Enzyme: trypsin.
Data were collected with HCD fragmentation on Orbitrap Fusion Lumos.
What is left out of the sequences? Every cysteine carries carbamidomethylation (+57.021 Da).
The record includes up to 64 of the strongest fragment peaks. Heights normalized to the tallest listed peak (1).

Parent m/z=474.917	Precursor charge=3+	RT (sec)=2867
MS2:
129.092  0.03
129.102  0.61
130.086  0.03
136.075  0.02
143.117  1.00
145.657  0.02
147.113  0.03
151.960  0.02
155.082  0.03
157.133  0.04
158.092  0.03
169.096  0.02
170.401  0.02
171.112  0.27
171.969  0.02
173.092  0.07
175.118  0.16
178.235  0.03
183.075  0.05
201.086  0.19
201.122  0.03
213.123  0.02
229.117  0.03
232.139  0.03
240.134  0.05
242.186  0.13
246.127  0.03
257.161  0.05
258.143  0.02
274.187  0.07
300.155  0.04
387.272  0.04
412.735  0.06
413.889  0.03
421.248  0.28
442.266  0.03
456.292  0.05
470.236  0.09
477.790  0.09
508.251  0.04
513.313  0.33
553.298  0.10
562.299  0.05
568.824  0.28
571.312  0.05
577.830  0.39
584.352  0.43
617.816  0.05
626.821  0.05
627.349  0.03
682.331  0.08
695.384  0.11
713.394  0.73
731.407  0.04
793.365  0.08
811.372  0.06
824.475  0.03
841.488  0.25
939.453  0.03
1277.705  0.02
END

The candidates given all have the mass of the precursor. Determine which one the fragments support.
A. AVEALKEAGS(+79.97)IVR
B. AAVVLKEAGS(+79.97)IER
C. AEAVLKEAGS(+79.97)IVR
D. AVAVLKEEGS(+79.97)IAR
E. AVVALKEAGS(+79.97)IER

Result: A, AVEALKEAGS(+79.97)IVR.

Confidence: 99%
Peak labels: 175.118 [y(1)] | 274.187 [y(2)] | 387.272 [y(3)] | 682.331 [y(6)] | 811.372 [y(7)] | 939.453 [y(8)] | 470.236 [y(8)²⁺] | 562.299 [y(10)²⁺] | 626.821 [y(11)²⁺] | 171.112 [b(2)] | 300.155 [b(3)] | 158.092 [y(1)-NH3] | 257.161 [y(2)-NH3] | 456.292 [y(4)-H3PO4] | 513.313 [y(5)-H3PO4] | 584.352 [y(6)-H3PO4] | 713.394 [y(7)-H3PO4] | 793.365 [y(7)-H2O] | 841.488 [y(8)-H3PO4] | 421.248 [y(8)-H3PO4²⁺] | 477.790 [y(9)-H3PO4²⁺] | 553.298 [y(10)-H2O²⁺] | 577.830 [y(11)-H3PO4²⁺] | 617.816 [y(11)-H2O²⁺] | 143.117 [a(2)] | 173.092 [int(EA-CO)] | 183.075 [int(EA-H2O)] | 201.086 [int(EA)] | 201.122 [int(VE-CO)] | 229.117 [int(VE)] | 240.134 [int(KE-H2O)] | 242.186 [int(LK)] | 258.143 [int(KE)] | 442.266 [int(EALK)]